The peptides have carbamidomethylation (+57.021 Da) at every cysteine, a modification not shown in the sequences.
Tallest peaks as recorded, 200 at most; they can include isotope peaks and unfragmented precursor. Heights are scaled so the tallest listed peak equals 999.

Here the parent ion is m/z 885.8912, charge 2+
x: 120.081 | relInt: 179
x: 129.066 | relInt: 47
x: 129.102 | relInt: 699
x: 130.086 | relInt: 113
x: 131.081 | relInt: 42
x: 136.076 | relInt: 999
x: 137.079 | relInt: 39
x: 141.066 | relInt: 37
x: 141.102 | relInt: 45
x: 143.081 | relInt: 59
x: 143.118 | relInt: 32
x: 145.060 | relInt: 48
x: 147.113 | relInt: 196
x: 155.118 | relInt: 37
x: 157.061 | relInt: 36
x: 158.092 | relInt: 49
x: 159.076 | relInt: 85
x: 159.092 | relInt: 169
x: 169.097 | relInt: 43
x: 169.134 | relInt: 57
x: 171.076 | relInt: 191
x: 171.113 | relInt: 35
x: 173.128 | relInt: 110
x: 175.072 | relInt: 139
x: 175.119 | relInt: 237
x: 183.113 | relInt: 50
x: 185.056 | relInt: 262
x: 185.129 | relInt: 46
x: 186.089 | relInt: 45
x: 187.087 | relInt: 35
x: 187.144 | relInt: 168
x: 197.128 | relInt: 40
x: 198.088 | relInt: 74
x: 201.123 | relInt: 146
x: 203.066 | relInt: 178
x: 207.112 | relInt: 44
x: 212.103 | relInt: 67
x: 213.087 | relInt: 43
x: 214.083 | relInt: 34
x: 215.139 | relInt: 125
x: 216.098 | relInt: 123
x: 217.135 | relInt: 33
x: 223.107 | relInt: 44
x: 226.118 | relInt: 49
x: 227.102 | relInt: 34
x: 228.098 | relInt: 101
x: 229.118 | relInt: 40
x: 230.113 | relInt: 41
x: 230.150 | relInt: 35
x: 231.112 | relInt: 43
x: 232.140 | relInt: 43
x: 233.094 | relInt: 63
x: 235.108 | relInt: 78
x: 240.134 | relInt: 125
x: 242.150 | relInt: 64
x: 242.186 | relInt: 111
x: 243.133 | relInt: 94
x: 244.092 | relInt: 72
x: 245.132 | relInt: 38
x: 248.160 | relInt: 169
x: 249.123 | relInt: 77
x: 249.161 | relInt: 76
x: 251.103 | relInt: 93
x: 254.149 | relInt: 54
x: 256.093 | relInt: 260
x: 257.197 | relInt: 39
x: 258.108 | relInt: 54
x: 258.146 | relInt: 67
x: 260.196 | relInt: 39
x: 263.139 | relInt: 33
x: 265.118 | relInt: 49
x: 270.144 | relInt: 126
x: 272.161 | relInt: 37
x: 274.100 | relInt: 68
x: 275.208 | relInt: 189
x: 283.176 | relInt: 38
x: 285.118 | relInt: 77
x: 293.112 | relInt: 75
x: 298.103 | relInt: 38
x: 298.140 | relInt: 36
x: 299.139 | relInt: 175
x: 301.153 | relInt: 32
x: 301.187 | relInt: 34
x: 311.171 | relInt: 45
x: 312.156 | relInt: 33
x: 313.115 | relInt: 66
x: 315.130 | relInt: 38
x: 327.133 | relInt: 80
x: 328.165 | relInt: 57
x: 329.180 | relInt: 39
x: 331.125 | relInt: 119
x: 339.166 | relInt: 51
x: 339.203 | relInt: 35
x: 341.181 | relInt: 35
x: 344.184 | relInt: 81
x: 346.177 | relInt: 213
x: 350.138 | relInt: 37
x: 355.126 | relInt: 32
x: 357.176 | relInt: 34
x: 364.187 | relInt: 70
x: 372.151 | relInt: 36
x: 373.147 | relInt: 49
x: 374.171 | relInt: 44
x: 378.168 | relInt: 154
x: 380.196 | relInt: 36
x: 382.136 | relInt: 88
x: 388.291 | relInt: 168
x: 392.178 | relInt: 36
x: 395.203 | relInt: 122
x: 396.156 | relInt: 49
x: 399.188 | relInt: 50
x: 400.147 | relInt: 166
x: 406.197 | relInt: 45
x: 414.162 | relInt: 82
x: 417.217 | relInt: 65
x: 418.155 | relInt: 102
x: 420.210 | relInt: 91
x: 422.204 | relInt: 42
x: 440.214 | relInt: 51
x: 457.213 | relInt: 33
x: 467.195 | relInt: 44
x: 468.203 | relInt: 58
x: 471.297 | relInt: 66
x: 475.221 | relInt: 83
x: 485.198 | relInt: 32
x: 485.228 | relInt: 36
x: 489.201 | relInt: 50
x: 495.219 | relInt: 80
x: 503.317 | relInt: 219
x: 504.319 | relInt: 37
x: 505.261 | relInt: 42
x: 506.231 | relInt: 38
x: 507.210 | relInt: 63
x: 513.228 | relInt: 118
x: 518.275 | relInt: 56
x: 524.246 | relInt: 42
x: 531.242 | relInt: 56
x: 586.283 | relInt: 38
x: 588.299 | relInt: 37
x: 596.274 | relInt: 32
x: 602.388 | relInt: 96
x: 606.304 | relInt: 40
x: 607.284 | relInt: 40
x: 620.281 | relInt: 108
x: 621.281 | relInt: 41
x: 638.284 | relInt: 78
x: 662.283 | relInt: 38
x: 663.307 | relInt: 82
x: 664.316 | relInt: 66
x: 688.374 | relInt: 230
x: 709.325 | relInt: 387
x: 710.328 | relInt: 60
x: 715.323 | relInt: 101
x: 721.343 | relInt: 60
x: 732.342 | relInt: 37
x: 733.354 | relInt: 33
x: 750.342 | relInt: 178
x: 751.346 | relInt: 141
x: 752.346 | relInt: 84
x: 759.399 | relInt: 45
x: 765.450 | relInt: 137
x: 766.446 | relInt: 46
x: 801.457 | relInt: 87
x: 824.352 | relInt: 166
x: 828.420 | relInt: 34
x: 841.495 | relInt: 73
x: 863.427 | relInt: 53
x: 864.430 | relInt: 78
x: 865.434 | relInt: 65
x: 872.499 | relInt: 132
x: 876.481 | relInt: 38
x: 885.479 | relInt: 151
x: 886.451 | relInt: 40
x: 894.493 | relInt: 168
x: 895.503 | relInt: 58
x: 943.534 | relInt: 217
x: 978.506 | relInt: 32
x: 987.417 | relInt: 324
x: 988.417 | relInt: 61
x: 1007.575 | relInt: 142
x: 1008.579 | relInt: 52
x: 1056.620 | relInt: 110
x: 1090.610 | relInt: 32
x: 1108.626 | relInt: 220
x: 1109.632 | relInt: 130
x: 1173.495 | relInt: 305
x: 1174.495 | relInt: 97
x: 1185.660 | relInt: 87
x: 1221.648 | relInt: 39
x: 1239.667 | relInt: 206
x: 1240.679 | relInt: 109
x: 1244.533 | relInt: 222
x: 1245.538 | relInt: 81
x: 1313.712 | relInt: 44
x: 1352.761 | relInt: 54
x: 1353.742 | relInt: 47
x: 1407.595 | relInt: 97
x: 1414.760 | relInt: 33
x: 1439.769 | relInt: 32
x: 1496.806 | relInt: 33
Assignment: LSYYAWYDANEYGR
Reliability: confident
Runners-up: none
Formula: C83H107N19O25; Calculated mass: 1769.7686 Da; Matched intensity: 24%; Precursor neutral mass: 1769.768 Da
Identified fragments: 175.119 [y1], 232.140 [y2], 395.203 [y3], 524.246 [y4], 638.284 [y5], 709.325 [y6], 824.352 [y7], 987.417 [y8], 1173.495 [y9], 1244.533 [y10], 1407.595 [y11], 201.123 [b2], 364.187 [b3], 158.092 [y1-NH3], 506.231 [y4-H2O], 620.281 [y5-H2O], 183.113 [b2-H2O], 346.177 [b3-H2O], 173.128 [a2], 315.130 [int. ANE], 136.076 [Y immonium], 159.092 [W immonium], 137.079 [Y immonium 13C], 621.281 [y5-H2O 13C], 710.328 [y6 13C], 988.417 [y8 13C], 1174.495 [y9 13C], 1245.538 [y10 13C]

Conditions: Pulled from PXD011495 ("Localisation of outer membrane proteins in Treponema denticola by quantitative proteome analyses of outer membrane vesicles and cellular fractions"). Origin (species): Treponema denticola ATCC 35405. Sample details: strain: ATCC 35405. Enzyme: trypsin. MS used: Q Exactive.